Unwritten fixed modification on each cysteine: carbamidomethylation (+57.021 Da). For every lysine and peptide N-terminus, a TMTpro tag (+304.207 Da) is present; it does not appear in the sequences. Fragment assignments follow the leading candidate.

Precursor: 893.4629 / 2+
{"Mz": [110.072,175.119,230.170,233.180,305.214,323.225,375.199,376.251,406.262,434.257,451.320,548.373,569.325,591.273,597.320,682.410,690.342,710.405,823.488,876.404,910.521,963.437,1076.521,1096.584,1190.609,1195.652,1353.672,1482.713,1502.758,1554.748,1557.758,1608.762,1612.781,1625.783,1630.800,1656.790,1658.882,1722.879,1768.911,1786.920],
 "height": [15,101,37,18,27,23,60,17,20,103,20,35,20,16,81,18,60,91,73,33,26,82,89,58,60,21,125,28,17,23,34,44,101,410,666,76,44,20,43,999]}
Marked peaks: 175.119: y1; 375.199: y3; 591.273: y5; 690.342: y6; 876.404: y8; 963.437: y9; 1076.521: y10; 434.257: b1; 597.320: b2; 710.405: b3; 823.488: b4; 910.521: b5; 1096.584: b7; 1195.652: b8; 406.262: a1; 569.325: a2; 682.410: a3; 305.214: intact tag
Best hit: EYLLSGEVSEAER
Assignment confidence: almost certain, 99%
Mods: only the fixed ones
Chemical formula: C71[13C]7H125N17[15N]2O28
Precursor mass error: -0.3 ppm
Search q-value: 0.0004
Source protein: Programmed cell death protein 4 (LOC103056533, A0A9F3W341)
Species: Python bivittatus
Observed mass: 1784.911 Da
Order not fixed by the main ion series: G6-E7, S9-E10, A11-E12

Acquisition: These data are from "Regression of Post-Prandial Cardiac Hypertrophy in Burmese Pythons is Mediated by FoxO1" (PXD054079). The analysed material came from Python bivittatus. The sample: material: heart ventricle tissue; mixed: pooled feeding timepoints (TMT multiplex). Digestion protease: trypsin. Tandem mass spectra were obtained on Q Exactive HF-X. Where isotope peaks gave a fragment's charge, it was converted to its singly charged m/z.